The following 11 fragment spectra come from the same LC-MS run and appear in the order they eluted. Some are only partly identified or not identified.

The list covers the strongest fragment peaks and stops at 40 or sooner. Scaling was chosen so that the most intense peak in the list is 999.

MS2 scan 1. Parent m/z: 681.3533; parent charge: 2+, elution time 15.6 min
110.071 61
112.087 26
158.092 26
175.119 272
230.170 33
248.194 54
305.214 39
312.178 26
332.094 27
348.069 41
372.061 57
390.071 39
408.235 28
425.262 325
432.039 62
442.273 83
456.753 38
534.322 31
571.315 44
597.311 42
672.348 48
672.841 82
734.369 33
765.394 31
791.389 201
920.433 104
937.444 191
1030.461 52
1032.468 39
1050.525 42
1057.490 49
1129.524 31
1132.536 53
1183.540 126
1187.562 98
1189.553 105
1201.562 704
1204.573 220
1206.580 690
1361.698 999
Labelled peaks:
- imm H, 110.071
- imm R-NH3, 112.087
- y1-NH3, 158.092
- y1, 175.119
- intact tag, 305.214
- y2, 312.178
- y3-NH3, 408.235
- y3, 425.262
- b1, 442.273
- b2, 571.315
- y5, 597.311
- p-H2O^2, 672.348
- p-NH3^2, 672.841
- y6, 734.369
- b4, 765.394
- y7, 791.389
- y8, 920.433
- b6, 937.444
- b7, 1050.525
- p, 1361.698
Proposed sequence: [TMTpro]-HEGHGDLHR [99%]

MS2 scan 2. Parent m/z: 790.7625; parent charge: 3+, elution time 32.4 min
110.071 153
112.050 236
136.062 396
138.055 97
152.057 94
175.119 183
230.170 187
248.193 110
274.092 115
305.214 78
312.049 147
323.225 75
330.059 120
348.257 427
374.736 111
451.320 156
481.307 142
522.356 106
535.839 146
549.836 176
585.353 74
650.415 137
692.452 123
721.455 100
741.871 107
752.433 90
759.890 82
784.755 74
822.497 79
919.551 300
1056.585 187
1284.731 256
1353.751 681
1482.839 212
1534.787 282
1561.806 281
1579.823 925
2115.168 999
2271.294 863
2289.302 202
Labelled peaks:
- imm H, 110.071
- intact tag, 305.214
- y1, 451.320
- b3^2, 481.307
- y2, 522.356
- b4^2, 549.836
- b5^2, 585.353
- y4, 650.415
- y5, 721.455
- p-H2O^3, 784.755
- y6, 822.497
- y7, 919.551
- b6, 1284.731
- b7-H3PO4, 1353.751
Proposed sequence: [TMTpro]-K[TMTpro]SHHAN[Deamidated]S[Phospho]PTAGAAK[TMTpro] [90%]

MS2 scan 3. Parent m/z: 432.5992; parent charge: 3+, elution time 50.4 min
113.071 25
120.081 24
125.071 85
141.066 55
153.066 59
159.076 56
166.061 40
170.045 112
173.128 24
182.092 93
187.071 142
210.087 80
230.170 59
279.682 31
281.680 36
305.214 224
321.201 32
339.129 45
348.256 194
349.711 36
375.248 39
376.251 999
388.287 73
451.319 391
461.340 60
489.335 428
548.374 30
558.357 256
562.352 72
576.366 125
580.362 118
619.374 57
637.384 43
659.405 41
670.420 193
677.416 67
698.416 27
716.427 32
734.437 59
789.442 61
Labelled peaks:
- T[Dehydrated]G-CO internal, 113.071
- T[Dehydrated]G internal, 141.066
- GE-CO internal, 159.076
- GE internal, 187.071
- y2-H2O^2, 281.680
- intact tag, 305.214
- a1, 348.256
- b1, 376.251
- y1, 451.319
- a2, 461.340
- b2, 489.335
- a3, 548.374
- b3-H2O, 558.357
- y2-H2O, 562.352
- b3, 576.366
- y2, 580.362
- y3-H2O, 619.374
- y3, 637.384
- b4, 659.405
- b5-H2O, 698.416
- b5, 716.427
- y5-H2O, 789.442
Proposed sequence: [TMTpro]-ALST[Dehydrated]GEK[TMTpro] [45%]; or [TMTpro]-ALS[Dehydrated]TGEK[TMTpro] [25%]; or [TMTpro]-ALSTGE[Dehydrated]K[TMTpro] [15%]
The peaks do not settle the modification site.

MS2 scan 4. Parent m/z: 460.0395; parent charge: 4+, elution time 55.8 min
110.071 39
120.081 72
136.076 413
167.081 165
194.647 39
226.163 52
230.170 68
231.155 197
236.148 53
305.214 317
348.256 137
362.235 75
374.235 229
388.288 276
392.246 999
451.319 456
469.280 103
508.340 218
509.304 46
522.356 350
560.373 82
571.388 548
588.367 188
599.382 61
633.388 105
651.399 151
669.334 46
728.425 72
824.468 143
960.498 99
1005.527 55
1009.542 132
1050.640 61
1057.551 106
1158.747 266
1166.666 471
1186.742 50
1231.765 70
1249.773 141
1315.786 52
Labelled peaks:
- y1^2, 226.163
- intact tag, 305.214
- b1, 392.246
- y1, 451.319
- y2, 522.356
- a3, 560.373
- b3, 588.367
- K[TMTpro]S[Dehydrated]P internal, 599.382
- y3-H2O, 633.388
- y3, 651.399
- K[TMTpro]S[Dehydrated]PE internal, 728.425
- a6, 1158.747
- b6, 1186.742
- y6-H2O, 1231.765
- y6, 1249.773
- b7, 1315.786
Proposed sequence: [TMTpro]-SPVK[TMTpro]S[Dehydrated]PEAK[TMTpro] [85%]

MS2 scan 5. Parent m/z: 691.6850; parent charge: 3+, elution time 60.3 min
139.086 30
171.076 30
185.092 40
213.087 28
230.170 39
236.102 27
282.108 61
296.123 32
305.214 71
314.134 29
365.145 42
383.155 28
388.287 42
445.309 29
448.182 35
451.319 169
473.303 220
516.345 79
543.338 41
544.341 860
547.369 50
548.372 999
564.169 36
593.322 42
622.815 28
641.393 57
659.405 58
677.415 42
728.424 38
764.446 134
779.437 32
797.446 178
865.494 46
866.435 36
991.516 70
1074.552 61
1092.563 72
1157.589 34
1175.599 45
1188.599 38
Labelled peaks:
- PS internal, 185.092
- PD internal, 213.087
- PDT-H2O internal, 296.123
- intact tag, 305.214
- PDT internal, 314.134
- a2, 445.309
- y1, 451.319
- b2, 473.303
- a3, 516.345
- b3, 544.341
- y2, 548.372
- PSS[Phospho]PD internal, 564.169
- b4, 641.393
- y3-H2O, 659.405
- y3, 677.415
- b5, 728.424
- y4, 764.446
- b6-H3PO4, 797.446
- y5, 865.494
Proposed sequence: [TMTpro]-PAAPSS[Phospho]PDTTSEPK[TMTpro] [95%]

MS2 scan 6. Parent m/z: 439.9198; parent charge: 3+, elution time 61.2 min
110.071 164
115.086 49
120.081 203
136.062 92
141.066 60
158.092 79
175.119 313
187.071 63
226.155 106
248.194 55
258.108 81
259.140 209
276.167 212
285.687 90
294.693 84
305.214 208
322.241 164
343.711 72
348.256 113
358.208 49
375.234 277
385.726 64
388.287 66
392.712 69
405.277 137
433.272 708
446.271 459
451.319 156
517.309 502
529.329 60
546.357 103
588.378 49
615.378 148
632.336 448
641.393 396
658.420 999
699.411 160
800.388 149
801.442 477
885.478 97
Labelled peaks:
- S[Dehydrated]A internal, 141.066
- y1-NH3, 158.092
- y1, 175.119
- AD internal, 187.071
- ADA internal, 258.108
- y2-NH3, 259.140
- y2, 276.167
- intact tag, 305.214
- y3-NH3, 358.208
- y3, 375.234
- a1, 405.277
- b1, 433.272
- y4, 446.271
- y5, 517.309
- b2-NH3, 529.329
- b2, 546.357
- b3, 615.378
- y6, 632.336
- b5, 801.442
- y9, 885.478
Proposed sequence: [TMTpro]-QLS[Dehydrated]ADAAVTR [90%]

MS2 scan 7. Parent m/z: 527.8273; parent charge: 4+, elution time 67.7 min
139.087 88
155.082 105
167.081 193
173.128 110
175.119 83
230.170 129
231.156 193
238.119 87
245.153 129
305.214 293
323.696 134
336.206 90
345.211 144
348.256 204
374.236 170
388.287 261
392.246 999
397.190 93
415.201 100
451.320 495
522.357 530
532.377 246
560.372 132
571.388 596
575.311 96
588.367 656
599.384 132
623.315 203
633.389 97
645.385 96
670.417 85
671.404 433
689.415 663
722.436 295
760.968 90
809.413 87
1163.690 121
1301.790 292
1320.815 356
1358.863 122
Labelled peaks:
- S[Dehydrated]P-CO internal, 139.087
- S[Dehydrated]P internal, 167.081
- S[Dehydrated]PA internal, 238.119
- intact tag, 305.214
- b1, 392.246
- y1, 451.320
- y2, 522.357
- VK[TMTpro] internal, 532.377
- a3, 560.372
- b3, 588.367
- K[TMTpro]S[Dehydrated]P internal, 599.384
- y3-H2O, 633.389
- K[TMTpro]S[Dehydrated]PA internal, 670.417
- b4-H2O, 671.404
- b4, 689.415
- y4, 722.436
- y9^2, 760.968
- y7, 1320.815
Proposed sequence: [TMTpro]-SPVTVK[TMTpro]S[Dehydrated]PAEAK[TMTpro] [80%]

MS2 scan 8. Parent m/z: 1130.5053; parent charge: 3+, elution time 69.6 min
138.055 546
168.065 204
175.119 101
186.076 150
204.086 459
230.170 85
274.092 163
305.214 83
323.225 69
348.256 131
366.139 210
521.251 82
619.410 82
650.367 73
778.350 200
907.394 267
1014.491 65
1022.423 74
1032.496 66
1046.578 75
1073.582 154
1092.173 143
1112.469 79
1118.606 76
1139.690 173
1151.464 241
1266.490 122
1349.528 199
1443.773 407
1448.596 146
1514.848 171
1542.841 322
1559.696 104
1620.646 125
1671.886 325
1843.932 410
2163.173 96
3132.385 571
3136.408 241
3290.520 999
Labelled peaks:
- y1, 175.119
- intact tag, 305.214
- y4, 521.251
- y7, 778.350
- y8, 907.394
- y9, 1022.423
- y10, 1151.464
- y11, 1266.490
- y12-H3PO4, 1349.528
- y13-H3PO4, 1448.596
- y15-H3PO4, 1620.646
Proposed sequence: [TMTpro]-K[TMTpro]LSSNC[Carbamidomethyl]SGVEGDVT[Phospho]DEDEGAEMSQR selected as M+1 [90%]

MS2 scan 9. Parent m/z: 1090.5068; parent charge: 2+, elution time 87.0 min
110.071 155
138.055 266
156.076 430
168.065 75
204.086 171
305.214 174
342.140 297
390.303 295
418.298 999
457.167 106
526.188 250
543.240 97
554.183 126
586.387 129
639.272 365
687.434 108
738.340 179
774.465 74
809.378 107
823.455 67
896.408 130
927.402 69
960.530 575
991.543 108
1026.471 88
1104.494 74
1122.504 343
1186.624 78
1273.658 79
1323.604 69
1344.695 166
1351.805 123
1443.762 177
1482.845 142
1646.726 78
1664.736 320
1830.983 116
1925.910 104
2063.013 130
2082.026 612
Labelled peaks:
- imm H, 110.071
- y1, 156.076
- intact tag, 305.214
- y3, 342.140
- a1, 390.303
- b1, 418.298
- y4, 457.167
- y5-H3PO4, 526.188
- PATSGE internal, 543.240
- b3, 586.387
- y6-H3PO4, 639.272
- b4, 687.434
- y7-H3PO4, 738.340
- b5, 774.465
- y8-H3PO4, 809.378
- y9-H3PO4, 896.408
- b7, 960.530
- y11-H3PO4, 1122.504
- b9, 1186.624
- b10, 1273.658
- b11, 1344.695
- b12, 1443.762
- y17-H3PO4, 1664.736
Proposed sequence: [TMTpro]-LPATSGEPESAVIS[Phospho]N[Deamidated]GEH [90%]

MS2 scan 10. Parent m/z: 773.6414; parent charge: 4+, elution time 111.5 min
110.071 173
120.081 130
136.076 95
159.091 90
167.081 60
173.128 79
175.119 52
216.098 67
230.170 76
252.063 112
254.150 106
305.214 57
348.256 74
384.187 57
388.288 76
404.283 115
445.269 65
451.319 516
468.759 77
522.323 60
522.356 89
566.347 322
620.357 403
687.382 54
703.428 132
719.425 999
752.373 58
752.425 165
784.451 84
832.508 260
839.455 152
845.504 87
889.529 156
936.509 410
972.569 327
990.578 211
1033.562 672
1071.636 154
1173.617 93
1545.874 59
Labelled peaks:
- imm W, 159.091
- NT internal, 216.098
- intact tag, 305.214
- b1, 404.283
- y1, 451.319
- y5^2, 468.759
- y2, 566.347
- b3, 620.357
- b4, 719.425
- y11-H3PO4^2, 752.373
- y3, 752.425
- b5, 832.508
- y4, 839.455
- b6, 889.529
- y5, 936.509
- b7-H2O, 972.569
- b7, 990.578
- y6, 1033.562
- b8-H2O, 1071.636
- y8-H3PO4, 1173.617
Proposed sequence: [TMTpro]-VSEVIGTVSNTVSQN[Deamidated]AS[Phospho]PPSWDK[TMTpro] [60%]; or [TMTpro]-VSEVIGTVSN[Deamidated]TVSQNAS[Phospho]PPSWDK[TMTpro] [15%]; or [TMTpro]-VSEVIGTVSNTVSQ[Deamidated]NAS[Phospho]PPSWDK[TMTpro] [10%]

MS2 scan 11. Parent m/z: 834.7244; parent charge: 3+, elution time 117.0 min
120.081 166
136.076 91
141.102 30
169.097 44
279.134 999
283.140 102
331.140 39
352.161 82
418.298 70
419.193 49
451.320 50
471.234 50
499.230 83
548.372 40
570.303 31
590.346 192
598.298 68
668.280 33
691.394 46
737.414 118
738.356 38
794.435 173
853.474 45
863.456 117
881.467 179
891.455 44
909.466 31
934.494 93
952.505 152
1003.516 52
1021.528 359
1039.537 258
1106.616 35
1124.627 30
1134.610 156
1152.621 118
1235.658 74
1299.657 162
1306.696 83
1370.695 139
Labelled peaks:
- imm F, 120.081
- imm Y, 136.076
- AP-CO internal, 141.102
- AP internal, 169.097
- y2, 279.134
- PAN internal, 283.140
- b1, 418.298
- y4-H3PO4, 419.193
- b3, 590.346
- b4, 737.414
- b5, 794.435
- a6, 853.474
- b6-H2O, 863.456
- b6, 881.467
- b7-H2O, 934.494
- b7, 952.505
- b8-H2O, 1021.528
- b8, 1039.537
- a9, 1124.627
- b9-H2O, 1134.610
- b9, 1152.621
- b10-CH4SO, 1235.658
- b10, 1299.657
- b11-CH4SO, 1306.696
- b11, 1370.695
Proposed sequence: [TMTpro]-LGDFGSASIM[Oxidation]APANSFVGT[Phospho]PY [70%]; or [TMTpro]-LGDFGSASIM[Oxidation]APANS[Phospho]FVGTPY [30%]
The peaks do not settle the modification site.

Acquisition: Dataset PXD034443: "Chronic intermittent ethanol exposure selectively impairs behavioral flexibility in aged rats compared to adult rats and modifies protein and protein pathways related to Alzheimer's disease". The sample under study is from Rattus norvegicus. Experimental condition: material: hippocampus; time: aged (70 weeks old at start); extract: phosphopeptide enrichment; tmt mix: ethanol gavage and water gavage rats; fraction: 4. Peptides were generated by digestion with trypsin. Instrument = Q Exactive HF.